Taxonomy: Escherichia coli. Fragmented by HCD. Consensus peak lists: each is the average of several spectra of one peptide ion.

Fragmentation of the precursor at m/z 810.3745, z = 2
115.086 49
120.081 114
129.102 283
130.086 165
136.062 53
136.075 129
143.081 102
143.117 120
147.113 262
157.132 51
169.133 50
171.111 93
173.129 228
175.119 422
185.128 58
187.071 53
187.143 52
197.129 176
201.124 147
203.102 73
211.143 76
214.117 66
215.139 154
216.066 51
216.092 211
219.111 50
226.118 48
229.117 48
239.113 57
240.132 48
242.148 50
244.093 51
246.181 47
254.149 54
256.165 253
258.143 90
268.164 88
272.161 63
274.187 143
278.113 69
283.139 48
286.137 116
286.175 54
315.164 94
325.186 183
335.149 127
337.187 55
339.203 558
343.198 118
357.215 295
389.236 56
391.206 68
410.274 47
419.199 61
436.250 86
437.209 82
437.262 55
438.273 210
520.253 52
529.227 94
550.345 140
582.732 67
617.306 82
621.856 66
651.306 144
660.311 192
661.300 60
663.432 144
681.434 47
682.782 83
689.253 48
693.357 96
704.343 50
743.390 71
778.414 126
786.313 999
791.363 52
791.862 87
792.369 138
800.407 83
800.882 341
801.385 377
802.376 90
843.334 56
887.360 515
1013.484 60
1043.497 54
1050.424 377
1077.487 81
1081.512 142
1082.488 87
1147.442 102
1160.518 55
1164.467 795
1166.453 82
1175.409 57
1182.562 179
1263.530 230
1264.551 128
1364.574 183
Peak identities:
| m/z | ion |
|---|---|
| 175.12 | y_1 |
| 335.15 | y_2 |
| 529.23 | y_4 |
| 689.25 | y_5 |
| 786.31 | y_6 |
| 887.36 | y_7 |
| 1050.42 | y_8 |
| 1164.47 | y_9 |
| 582.73 | y_9++ |
| 1263.53 | y_10 |
| 1364.57 | y_11 |
| 143.08 | b_2 |
| 256.17 | b_3 |
| 357.22 | b_4 |
| 1147.44 | y_9-NH3 |
| 339.20 | b_4-H2O |
| 438.27 | b_5-H2O |
| 115.09 | a_2 |
| 157.13 | int(AI-CO) |
| 173.13 | int(TV-CO) |
| 185.13 | int(AI) |
| 187.14 | int(IT-CO) |
| 197.13 | int(IT-H2O) |
| 201.12 | int(TV) |
| 214.12 | int(VN) |
| 215.14 | int(IT) |
| 268.16 | int(AIT-H2O) |
| 278.11 | int(NY) |
| 286.18 | int(AIT) |
| 315.16 | int(TVN) |
| 136.08 | immonium Y |
| 1264.55 | y_10 M+1 |
Putative peptide: AAITVNYTPC[Carbamidomethyl]GHC[Carbamidomethyl]R
Conf.: very strong, 99%
Alternatives: none found
Modifications: carbamidomethylation on C10 and carbamidomethylation on C13; Monoisotopic mass: 1618.7344 Da; Backbone bonds with an ion: 11 of 13